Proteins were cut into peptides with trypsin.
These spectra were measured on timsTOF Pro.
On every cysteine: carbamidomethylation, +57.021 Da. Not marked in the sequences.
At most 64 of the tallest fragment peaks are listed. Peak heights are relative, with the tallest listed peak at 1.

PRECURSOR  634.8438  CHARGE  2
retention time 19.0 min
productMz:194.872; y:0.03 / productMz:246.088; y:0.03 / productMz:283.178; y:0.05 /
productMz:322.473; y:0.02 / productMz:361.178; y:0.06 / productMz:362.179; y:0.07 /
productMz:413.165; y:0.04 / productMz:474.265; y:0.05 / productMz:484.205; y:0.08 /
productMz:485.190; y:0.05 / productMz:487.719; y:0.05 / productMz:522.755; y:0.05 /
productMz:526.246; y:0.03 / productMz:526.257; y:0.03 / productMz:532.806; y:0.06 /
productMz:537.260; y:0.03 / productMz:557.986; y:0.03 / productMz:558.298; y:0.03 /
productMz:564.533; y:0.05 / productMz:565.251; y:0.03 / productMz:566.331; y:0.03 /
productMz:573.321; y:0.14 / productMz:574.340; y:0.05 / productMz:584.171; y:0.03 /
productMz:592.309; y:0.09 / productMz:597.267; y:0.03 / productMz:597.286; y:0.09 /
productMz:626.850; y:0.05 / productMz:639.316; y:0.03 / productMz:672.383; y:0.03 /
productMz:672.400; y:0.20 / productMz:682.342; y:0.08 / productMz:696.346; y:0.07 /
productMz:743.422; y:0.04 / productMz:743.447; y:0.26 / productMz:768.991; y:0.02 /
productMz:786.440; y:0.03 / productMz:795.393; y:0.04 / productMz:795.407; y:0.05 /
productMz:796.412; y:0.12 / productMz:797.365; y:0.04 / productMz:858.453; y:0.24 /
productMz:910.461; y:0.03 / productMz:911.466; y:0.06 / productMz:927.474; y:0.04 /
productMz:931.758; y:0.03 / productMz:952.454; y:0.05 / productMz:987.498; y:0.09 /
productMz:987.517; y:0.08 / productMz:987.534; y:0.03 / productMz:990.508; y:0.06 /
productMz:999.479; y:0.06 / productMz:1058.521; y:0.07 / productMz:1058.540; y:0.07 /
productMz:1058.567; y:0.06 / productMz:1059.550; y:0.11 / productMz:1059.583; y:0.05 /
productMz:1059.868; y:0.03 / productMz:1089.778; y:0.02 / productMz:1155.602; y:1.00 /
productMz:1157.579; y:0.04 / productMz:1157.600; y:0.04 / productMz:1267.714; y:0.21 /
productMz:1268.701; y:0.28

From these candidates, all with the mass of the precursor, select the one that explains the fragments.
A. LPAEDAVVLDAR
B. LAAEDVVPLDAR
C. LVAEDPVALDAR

LPAEDAVVLDAR (A). b and y ions matched: 11 for A, 3 for B and 3 for C.

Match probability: 99%
Assignments: y3 at 361.178 | internal-PAED at 413.165 | y4 at 474.265 | internal-PAEDA at 484.205 | b5 at 526.246 | b6 at 597.286 | y6 at 672.400 | b7 at 696.346 | y7 at 743.447 | b8 at 795.407 | y8 at 858.453 | y9 at 987.517 | y10 at 1058.540 | y11 at 1155.602